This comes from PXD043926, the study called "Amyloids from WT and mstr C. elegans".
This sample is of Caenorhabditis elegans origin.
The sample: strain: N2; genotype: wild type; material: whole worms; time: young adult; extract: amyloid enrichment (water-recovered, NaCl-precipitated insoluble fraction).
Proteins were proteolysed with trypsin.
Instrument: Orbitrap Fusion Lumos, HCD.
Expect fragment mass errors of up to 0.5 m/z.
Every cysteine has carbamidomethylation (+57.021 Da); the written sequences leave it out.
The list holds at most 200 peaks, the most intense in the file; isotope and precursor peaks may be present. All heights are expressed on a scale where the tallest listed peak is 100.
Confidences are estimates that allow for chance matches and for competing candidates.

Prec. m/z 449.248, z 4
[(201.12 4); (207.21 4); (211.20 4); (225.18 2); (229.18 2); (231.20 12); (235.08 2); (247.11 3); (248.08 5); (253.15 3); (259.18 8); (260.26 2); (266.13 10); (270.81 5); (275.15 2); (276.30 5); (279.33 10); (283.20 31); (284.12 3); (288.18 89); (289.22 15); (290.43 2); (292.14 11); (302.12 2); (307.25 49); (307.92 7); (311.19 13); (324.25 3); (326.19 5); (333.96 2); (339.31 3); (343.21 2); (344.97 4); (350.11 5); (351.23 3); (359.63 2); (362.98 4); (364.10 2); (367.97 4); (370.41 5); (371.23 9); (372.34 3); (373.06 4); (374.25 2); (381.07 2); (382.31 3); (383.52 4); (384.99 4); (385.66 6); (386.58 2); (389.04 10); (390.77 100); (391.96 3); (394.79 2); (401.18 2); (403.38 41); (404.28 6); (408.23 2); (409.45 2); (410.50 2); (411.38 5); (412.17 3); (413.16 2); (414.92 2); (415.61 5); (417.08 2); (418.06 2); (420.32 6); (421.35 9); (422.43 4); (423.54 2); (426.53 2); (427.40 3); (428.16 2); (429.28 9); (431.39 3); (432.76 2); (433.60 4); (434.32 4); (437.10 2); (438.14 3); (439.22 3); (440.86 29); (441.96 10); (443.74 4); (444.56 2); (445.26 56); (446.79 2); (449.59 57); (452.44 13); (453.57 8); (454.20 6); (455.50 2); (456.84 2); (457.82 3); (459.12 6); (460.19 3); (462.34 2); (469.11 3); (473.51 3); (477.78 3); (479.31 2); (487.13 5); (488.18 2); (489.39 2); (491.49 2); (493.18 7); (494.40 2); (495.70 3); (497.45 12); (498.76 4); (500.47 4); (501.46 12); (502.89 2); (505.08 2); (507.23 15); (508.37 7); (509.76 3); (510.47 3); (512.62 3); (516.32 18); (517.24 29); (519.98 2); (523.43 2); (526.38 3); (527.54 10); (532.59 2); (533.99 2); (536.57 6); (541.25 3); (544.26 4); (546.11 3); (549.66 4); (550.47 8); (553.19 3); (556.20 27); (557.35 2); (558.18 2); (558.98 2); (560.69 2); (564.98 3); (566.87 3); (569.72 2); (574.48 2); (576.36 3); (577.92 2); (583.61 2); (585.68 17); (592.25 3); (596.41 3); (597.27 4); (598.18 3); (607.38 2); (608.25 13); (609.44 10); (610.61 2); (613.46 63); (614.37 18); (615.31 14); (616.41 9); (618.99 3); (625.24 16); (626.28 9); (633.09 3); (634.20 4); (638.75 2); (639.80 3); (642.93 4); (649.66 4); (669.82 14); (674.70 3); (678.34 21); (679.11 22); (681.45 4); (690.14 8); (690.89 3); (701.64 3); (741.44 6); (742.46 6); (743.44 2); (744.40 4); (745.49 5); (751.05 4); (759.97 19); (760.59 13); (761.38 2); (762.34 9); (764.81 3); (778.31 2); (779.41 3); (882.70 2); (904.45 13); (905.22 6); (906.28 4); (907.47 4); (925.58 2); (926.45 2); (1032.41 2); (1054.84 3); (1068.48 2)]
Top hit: KFYADHKYKPIDLR
Chance of being right: 99%
Monoisotopic mass: 1792.9624 Da
Explained intensity: 40%
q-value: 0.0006
Protein match: Large ribosomal subunit protein uL29 (rpl-35, P34662)
Location: 71-84
Protein's organism: Caenorhabditis elegans
Order not shown by the fragments: L13-R14
What each peak is: y2 288.18; y5^2+ 307.25; y6^2+ 371.23; y9^3+ 390.77; y3 403.38; y3 isotope 404.28; y10^3+ 429.28; b3 439.22; y12^3+ 507.23; y4 516.32; y8^2+ 517.24; b8^2+ 527.54; y13^3+ 556.20; y9^2+ 585.68; b5-NH3 608.25; y5 613.46; y5 isotope 614.37; b5 625.24; y11^2+ 678.34; y6 741.44; y12^2+ 759.97; b6 762.34; y7 904.45